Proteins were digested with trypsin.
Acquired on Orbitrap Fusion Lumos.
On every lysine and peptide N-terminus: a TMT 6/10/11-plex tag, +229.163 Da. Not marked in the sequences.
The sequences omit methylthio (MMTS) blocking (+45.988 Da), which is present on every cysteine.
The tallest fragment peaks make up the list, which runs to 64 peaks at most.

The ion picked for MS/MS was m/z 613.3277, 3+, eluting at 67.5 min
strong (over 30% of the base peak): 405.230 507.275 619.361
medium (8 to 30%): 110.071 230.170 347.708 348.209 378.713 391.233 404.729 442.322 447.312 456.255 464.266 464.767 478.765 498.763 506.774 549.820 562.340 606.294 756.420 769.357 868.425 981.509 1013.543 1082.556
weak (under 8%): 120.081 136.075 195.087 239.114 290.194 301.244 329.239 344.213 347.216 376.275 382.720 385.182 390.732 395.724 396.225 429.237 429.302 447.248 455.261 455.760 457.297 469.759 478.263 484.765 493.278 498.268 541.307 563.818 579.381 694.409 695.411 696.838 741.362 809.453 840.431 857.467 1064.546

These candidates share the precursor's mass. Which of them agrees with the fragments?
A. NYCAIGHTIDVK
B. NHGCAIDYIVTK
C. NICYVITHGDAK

C, namely NICYVITHGDAK. b and y ions with a match: 3 for A, 2 for B and 15 for C.

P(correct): 0.99
Peaks accounted for:
110.071  imm H
136.075  imm Y
230.170  whole tag
344.213  b1
376.275  y1
378.713  y5^2
429.237  y6^2
429.302  a2
447.312  y2
457.297  b2
562.340  y3
606.294  b3
619.361  y4
741.362  a4
756.420  y5
769.357  b4
840.431  a5
857.467  y6
868.425  b5
981.509  b6
1064.546  b7-18
1082.556  b7